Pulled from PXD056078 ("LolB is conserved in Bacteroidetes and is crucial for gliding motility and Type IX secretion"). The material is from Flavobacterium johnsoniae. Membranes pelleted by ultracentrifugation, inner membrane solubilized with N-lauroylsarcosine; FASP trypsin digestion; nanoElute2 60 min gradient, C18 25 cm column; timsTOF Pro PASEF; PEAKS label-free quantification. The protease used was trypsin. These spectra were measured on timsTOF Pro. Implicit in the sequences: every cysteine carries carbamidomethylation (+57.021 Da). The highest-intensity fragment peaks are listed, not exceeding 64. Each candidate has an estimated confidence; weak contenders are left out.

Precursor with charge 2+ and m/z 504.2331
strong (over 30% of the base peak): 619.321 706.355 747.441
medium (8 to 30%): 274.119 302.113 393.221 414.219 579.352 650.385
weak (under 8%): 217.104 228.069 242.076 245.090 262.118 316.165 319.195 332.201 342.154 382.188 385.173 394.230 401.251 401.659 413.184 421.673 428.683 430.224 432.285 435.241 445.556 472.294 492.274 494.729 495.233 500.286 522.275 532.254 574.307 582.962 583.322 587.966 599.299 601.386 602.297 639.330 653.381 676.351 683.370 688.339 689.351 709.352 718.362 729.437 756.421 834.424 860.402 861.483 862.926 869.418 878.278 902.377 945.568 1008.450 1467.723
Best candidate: DWSPEAFR (prob. 99%)
Modifications: none; Monoisotopic mass: 1006.4508 Da; Precursor mass error: +0.8 ppm; Share of listed intensity explained: 35%; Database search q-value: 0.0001; Organism: Flavobacterium johnsoniae; Measured neutral mass: 1006.452 Da; Order not shown by the fragments: D1-W2, A6-R8
Fragment assignments: [(393.221, "y3+"), (522.275, "y4+"), (619.321, "y5+"), (706.355, "y6+"), (302.113, "b2+"), (602.297, "y5-NH3+"), (688.339, "y6-H2O+"), (274.119, "a2+"), (495.233, "precursor-H2O++"), (385.173, "int(SPEA)")]
Likely also present: FNPAFIATK, charge 2, m/z 504.78; its peaks: b2+ 262.118, y4+ 432.285, y5+ 579.352, y6+ 650.385, y7+ 747.441, y8+ 861.483